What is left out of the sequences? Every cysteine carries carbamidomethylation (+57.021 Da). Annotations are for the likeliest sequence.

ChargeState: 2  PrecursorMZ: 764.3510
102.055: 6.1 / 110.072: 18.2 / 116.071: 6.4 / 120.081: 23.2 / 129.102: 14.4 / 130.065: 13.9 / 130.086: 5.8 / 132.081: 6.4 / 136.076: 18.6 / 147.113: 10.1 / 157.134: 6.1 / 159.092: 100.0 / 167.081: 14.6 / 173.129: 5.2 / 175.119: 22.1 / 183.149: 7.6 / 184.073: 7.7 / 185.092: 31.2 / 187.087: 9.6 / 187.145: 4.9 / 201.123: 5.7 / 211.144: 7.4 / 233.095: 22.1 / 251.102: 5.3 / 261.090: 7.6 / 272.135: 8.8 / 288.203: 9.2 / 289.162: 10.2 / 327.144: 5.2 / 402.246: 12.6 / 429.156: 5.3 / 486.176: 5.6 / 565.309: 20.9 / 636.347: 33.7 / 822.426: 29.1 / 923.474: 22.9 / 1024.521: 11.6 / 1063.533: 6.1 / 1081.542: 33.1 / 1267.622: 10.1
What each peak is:
ion	m/z
imm(W)	159.092
y5	636.347
y9	1081.542
y6	822.426
y7	923.474
y1	175.119
a2	233.095
y4	565.309
imm(Y)	136.076
y3	402.246
y8	1024.521
y2	289.162
y10	1267.622
y2-NH3	272.135
b2	261.090
y9-H2O	1063.533
a1	102.055
b4-H2O	486.176
b3-H2O	429.156
Leading candidate: EMWGTTWAYLNR
ID confidence: 0.90
Modifications: none | Molecular formula: C70H98N18O19S | Error: -6.7 ppm | Protein match: Large ribosomal subunit protein uL6m (mrpl6, Q7RZF0) | Residues: 131-142 | Protein's organism: Neurospora crassa | Neutral mass: 1526.687 Da | Order taken from the database: E1-M2

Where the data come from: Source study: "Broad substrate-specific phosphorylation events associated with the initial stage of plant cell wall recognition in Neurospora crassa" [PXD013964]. Sampled organism(s): Neurospora crassa. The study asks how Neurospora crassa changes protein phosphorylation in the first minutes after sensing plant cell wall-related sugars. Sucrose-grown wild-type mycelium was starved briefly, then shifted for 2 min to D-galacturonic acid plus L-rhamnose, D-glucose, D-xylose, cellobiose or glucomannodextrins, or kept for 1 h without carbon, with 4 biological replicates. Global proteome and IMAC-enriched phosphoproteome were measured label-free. Experimental condition: strain: FGSC 2489; genotype: wild type; medium: Vogel's salts, pre-grown on 2% sucrose; treatment: glucomannodextrins; dose: 2 mM; time: 2 minute. Protease used: trypsin. Instrument for these spectra: Q Exactive.